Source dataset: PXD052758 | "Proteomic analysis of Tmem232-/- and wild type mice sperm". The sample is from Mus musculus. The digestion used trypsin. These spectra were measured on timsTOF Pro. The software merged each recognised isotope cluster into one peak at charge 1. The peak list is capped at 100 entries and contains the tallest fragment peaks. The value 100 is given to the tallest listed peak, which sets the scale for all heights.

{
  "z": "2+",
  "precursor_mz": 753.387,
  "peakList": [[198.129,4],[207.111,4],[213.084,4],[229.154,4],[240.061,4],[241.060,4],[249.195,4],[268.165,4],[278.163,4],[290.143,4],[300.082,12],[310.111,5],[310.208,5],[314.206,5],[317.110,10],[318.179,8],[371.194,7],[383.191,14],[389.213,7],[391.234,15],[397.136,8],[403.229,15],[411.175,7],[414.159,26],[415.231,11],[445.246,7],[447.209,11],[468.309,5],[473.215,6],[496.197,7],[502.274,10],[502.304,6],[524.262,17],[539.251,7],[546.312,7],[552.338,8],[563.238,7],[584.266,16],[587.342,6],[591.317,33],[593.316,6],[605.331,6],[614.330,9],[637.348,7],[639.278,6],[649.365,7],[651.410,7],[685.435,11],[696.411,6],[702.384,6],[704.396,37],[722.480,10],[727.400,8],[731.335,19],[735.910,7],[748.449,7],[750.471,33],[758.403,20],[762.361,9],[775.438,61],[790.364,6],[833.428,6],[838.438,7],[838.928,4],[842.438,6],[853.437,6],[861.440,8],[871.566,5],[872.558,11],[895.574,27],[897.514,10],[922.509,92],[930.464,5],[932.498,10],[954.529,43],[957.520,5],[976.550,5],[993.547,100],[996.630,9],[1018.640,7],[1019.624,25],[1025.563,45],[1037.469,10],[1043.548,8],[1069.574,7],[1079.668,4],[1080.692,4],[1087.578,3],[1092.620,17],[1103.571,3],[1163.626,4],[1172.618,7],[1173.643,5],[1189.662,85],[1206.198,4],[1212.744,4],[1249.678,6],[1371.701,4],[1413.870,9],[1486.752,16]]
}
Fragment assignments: 391.234 [y_3+] | 591.317 [y_5+] | 704.396 [y_6+] | 775.438 [y_7+] | 922.509 [y_8+] | 993.547 [y_9+] | 1092.620 [y_10+] | 1189.662 [y_11+] | 317.110 [b_3+] | 414.159 [b_4+] | 584.266 [b_6+] | 731.335 [b_7+] | 502.274 [y_4-H2O+] | 758.403 [y_7-NH3+] | 1172.618 [y_11-NH3+] | 300.082 [b_3-NH3+] | 397.136 [b_4-NH3+] | 496.197 [b_5-NH3+] | 268.165 [internal PVA] | 318.179 [internal VAF] | 383.191 [internal DPVA] | 415.231 [internal PVAF]
ID: SNDPVAFALAEMLK (99%)
Intensity explained: 48%; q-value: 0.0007; Protein match: Tropomodulin-1 (Tmod1, P49813); Position in protein: 236-249; Taxon: Mus musculus; Neutral mass: 1504.759 Da; Order taken from the database: S1-D3, A10-E11, M12-K14